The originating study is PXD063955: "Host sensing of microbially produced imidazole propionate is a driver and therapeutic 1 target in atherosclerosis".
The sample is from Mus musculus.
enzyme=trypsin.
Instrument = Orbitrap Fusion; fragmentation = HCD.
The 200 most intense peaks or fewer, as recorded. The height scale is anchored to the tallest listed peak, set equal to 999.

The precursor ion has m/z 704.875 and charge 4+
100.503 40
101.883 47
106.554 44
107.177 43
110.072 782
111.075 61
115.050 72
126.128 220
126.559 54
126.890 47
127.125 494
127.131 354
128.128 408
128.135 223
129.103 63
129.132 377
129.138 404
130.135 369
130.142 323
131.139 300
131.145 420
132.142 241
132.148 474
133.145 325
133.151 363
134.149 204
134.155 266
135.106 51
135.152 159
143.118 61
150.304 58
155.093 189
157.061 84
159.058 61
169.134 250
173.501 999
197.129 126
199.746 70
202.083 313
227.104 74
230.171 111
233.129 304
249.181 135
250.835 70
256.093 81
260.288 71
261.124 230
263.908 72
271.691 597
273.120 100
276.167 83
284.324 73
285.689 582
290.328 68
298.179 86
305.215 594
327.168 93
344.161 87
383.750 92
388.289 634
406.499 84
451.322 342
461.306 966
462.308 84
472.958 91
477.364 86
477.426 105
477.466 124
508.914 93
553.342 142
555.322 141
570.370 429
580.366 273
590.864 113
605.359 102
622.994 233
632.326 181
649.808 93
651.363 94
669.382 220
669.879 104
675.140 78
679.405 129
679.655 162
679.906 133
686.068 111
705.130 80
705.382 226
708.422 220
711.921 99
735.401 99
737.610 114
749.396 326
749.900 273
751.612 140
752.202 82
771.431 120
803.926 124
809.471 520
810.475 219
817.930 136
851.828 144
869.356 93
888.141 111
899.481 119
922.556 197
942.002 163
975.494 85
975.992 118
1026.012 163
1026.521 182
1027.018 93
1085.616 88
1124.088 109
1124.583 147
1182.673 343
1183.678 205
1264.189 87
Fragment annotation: y(1) +K(tmtpro) at 451.322 | y(2) +E at 580.366 | y(3) +Q at 708.422 | y(4) +T at 809.471 | y(5) +L at 922.556 | y(6) +Y at 1085.616 | y(7) +P at 1182.673 | y(13)^2 at 975.494 | y(14)^2 +T at 1026.012 | y(16)^2 +PV at 1124.088 | b(2) +HK(tmtpro) at 570.370 | b(2)^2 at 285.689 | b(4)^2 +PV at 383.750 | b(7)^2 +TNQ at 555.322 | b(9)^2 +VE at 669.382 | b(10)^2 +C(cam) at 749.396 | b(11)^2 +H at 817.930 | b(13)^3 +PY at 632.326 | y(8)-H2O^2 at 651.363 | b(2)-NH3 at 553.342 | internal PVT at 298.179 | imm H at 110.072 | whole tag at 305.215 | reporter at 126.128 | reporter at 127.125 | reporter at 127.131 | reporter at 128.128 | reporter at 128.135 | reporter at 129.132 | reporter at 129.138 | reporter at 130.135 | reporter at 130.142 | reporter at 131.139 | reporter at 131.145 | reporter at 132.142 | reporter at 132.148 | reporter at 133.145 | reporter at 133.151 | reporter at 134.149 | reporter at 134.155 | reporter at 135.152 | imm H isotope at 111.075 | b(9)^2 isotope at 669.879 | b(10)^2 isotope at 749.900 | y(4) isotope at 810.475 | y(13)^2 isotope at 975.992 | y(14)^2 isotope at 1026.521 | y(14)^2 2nd isotope at 1027.018 | y(16)^2 isotope at 1124.583 | y(7) isotope at 1183.678
Likeliest peptide: HK(tmtpro)PVTNQVEC(cam)HPYLTQEK(tmtpro)
Confidence in the match: 90%
Close rivals: nothing close
Modified residues: a TMTpro tag on K2, carbamidomethylation on C10 and a TMTpro tag on K18 | Elemental formula: C112[13C]14H200N30[15N]4O36S | Monoisotopic mass: 2815.4936 Da | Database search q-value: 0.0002